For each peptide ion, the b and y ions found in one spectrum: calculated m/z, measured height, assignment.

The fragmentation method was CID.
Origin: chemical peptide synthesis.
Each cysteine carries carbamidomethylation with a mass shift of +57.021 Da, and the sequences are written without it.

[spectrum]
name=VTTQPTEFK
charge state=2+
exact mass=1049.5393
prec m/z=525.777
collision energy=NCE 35
mass/charge,RA,Ion
201.123,250,b2
294.181,229,y2
302.171,14,b3
311.166,6,y5++
375.195,13,y6++
423.224,24,y3
425.719,637,y7++
430.230,271,b4
476.243,178,y8++
621.324,999,y5
628.330,12,b6
749.383,191,y6
757.373,140,b7
850.430,830,y7
904.441,59,b8
951.478,93,y8

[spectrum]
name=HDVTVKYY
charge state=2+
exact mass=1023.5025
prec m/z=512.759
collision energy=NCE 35
mass/charge,RA,Ion
182.081,158,y1
227.108,8,b4++
253.093,328,b2
337.181,2,y5++
345.145,553,y2
352.162,118,b3
422.222,999,b7++
444.229,7,y7++
453.209,87,b4
473.239,194,y3
552.278,437,b5
572.308,51,y4
673.356,130,y5
680.373,497,b6
772.424,270,y6
843.436,118,b7
887.451,171,y7

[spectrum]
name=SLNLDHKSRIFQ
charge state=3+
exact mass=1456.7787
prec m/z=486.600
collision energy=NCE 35
mass/charge,RA,Ion
147.076,6,y1
201.123,60,b2
282.169,1,y4++
294.145,3,y2
315.166,10,b3
325.685,1,y5++
389.732,12,y6++
404.719,11,b7++
407.229,2,y3
428.250,8,b4
448.235,2,b8++
458.262,132,y7++
515.775,39,y8++
526.286,6,b9++
543.277,10,b5
563.330,28,y4
572.317,88,y9++
629.339,999,y10++
650.362,16,y5
656.362,29,b11++
680.336,4,b6
685.881,24,y11++
778.457,3,y6
808.431,2,b7
915.516,3,y7
1030.543,1,y8

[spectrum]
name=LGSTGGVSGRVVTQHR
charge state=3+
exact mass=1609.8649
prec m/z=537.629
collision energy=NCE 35
mass/charge,RA,Ion
171.113,90,b2
175.119,34,y1
220.622,4,y3++
258.145,80,b3
312.178,27,y2
320.680,21,y5++
359.193,54,b4
370.214,27,y6++
416.214,44,b5
436.733,101,b10++
440.236,36,y3
448.265,55,y7++
473.235,85,b6
476.775,248,y8++
486.267,96,b11++
520.291,624,y9++
541.284,24,y4
569.826,66,y10++
572.304,63,b7
586.325,22,b13++
598.336,556,y11++
626.847,999,y12++
640.353,64,y5
650.354,47,b14++
659.336,37,b8
677.371,584,y13++
716.357,20,b9
720.887,638,y14++
739.421,35,y6
749.398,808,y15++
872.458,12,b10
895.522,3,y7
952.544,2,y8
971.527,5,b11
1070.595,4,b12
1299.702,1,b14

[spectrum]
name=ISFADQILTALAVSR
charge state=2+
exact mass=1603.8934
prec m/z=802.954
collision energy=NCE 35
mass/charge,RA,Ion
262.151,98,y2
348.192,10,b3
359.216,10,y7++
361.219,143,y3
419.229,38,b4
432.257,346,y4
472.300,2,y9++
534.256,137,b5
536.330,27,y10++
545.341,321,y5
616.378,361,y6
629.362,42,y12++
662.314,140,b6
702.896,111,y13++
717.425,633,y7
746.412,82,y14++
775.398,392,b7
830.509,999,y8
888.483,177,b8
943.594,421,y9
989.530,71,b9
1060.567,116,b10
1071.652,351,y10
1173.651,115,b11
1186.679,296,y11
1244.688,81,b12
1257.716,228,y12
1343.757,134,b13
1404.785,46,y13
1430.789,21,b14
1491.817,19,y14

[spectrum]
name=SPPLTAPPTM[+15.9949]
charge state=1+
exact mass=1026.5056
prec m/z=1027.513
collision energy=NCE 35
mass/charge,RA,Ion
364.154,24,y3
395.229,9,b4
461.206,999,y4
496.277,5,b5
532.244,82,y5
567.314,61,b6
633.291,17,y6
664.366,25,b7
746.375,4,y7
761.419,8,b8
843.428,89,y8
862.467,75,b9
940.481,15,y9

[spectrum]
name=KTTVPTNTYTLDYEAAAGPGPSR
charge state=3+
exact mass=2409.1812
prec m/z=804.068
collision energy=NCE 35
mass/charge,RA,Ion
257.143,13,y5++
262.151,16,y2
314.687,10,b6++
331.198,18,b3
359.204,91,y3
416.225,45,y4
422.232,21,b8++
430.266,93,b4
503.764,88,b9++
513.278,647,y5
527.319,37,b5
538.262,14,y11++
554.288,13,b10++
570.299,999,y6
595.775,11,y12++
610.830,29,b11++
641.337,253,y7
652.318,54,y13++
668.343,59,b12++
702.841,83,y14++
712.374,211,y8
742.409,146,b7
749.875,158,b13++
783.411,244,y9
814.396,7,b14++
834.897,42,y16++
843.457,26,b8
849.915,48,b15++
885.433,197,b16++
891.918,24,y17++
912.453,688,y10
920.952,647,b17++
942.442,12,y18++
949.463,524,b18++
990.969,64,y19++
997.989,49,b19++
1006.520,22,b9
1026.500,146,b20++
1040.503,17,y20++
1075.517,46,y11
1107.568,42,b10
1118.542,95,b22++
1190.544,18,y12
1220.652,38,b11
1303.628,10,y13
1335.679,16,b12
1404.675,21,y14
1627.785,2,b14

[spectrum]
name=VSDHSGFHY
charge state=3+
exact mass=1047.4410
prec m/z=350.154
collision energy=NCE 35
mass/charge,RA,Ion
160.074,2,y2++
182.081,86,y1
187.108,31,b2
220.100,23,b4++
233.608,2,y3++
263.616,8,b5++
292.127,9,b6++
305.635,42,y5++
319.140,4,y2
374.164,90,y6++
431.678,170,y7++
434.191,73,b8++
439.194,15,b4
466.208,172,y3
475.194,999,y8++
523.230,17,y4
526.226,2,b5
583.247,1,b6
610.262,18,y5
730.315,1,b7
747.321,1,y6

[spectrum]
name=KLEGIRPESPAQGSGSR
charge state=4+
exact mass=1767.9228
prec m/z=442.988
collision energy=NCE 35
mass/charge,RA,Ion
160.090,1,y3++
175.119,6,y1
186.118,3,b3++
203.606,21,y4++
214.629,2,b4++
232.117,47,y5++
242.186,4,b2
262.151,17,y2
265.501,1,b7+++
271.171,2,b5++
296.146,110,y6++
308.515,1,b8+++
319.172,113,y3
331.664,3,y7++
337.526,1,b9+++
349.221,10,b6++
369.877,190,b10+++
371.229,13,b3
380.191,4,y8++
393.556,253,b11+++
406.204,66,y4
410.206,2,y12+++
428.250,23,b4
436.242,10,b12+++
455.249,143,b13+++
462.269,12,b8++
463.226,408,y5
484.260,1,b14+++
488.228,4,y10++
503.267,1,b15+++
505.785,288,b9++
509.922,1,y15+++
536.755,2,y11++
547.617,12,y16+++
554.311,28,b10++
589.830,999,b11++
591.284,263,y6
614.805,1,y12++
653.859,190,b12++
662.322,2,y7
671.347,1,y13++
682.370,51,b13++
697.436,1,b6
699.858,1,y14++
754.397,1,b15++
797.913,1,b16++
846.406,1,y9
923.531,1,b8
975.449,1,y10
1010.563,1,b9
1072.502,1,y11
1178.653,1,b11

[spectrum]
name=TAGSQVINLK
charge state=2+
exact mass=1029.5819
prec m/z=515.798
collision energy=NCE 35
mass/charge,RA,Ion
147.113,9,y1
173.092,151,b2
230.114,37,b3
260.197,58,y2
317.146,42,b4
357.729,40,y6++
374.240,288,y3
401.245,20,y7++
429.756,92,y8++
445.204,119,b5
465.274,66,y9++
487.324,364,y4
544.273,103,b6
586.392,510,y5
657.357,108,b7
714.451,201,y6
771.400,48,b8
801.483,106,y7
858.504,999,y8
884.484,67,b9
929.541,19,y9

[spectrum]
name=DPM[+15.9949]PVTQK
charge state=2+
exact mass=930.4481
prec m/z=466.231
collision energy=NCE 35
mass/charge,RA,Ion
147.113,29,y1
213.087,37,b2
238.147,1,y4++
275.171,25,y2
360.122,654,b3
360.191,654,y6++
376.219,180,y3
408.718,918,y7++
457.175,493,b4
475.287,21,y4
556.244,119,b5
572.340,999,y5
657.291,35,b6
719.376,167,y6
785.350,86,b7
816.428,1,y7

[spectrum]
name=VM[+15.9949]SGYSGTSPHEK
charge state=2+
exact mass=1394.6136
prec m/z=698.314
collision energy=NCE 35
mass/charge,RA,Ion
247.111,120,b2
276.155,63,y2
334.143,55,b3
378.188,5,y7++
391.165,40,b4
413.214,58,y3
503.235,24,y9++
510.267,367,y4
531.746,12,y10++
554.228,118,b5
560.740,7,b11++
575.262,276,y11++
597.299,226,y5
625.261,67,b12++
641.260,75,b6
648.780,345,y12++
698.281,1,b7
755.368,385,y7
799.329,41,b8
842.400,666,y8
886.361,62,b9
983.414,8,b10
1005.464,160,y9
1062.485,239,y10
1120.473,158,b11
1149.517,999,y11
1249.515,81,b12
1296.552,2,y12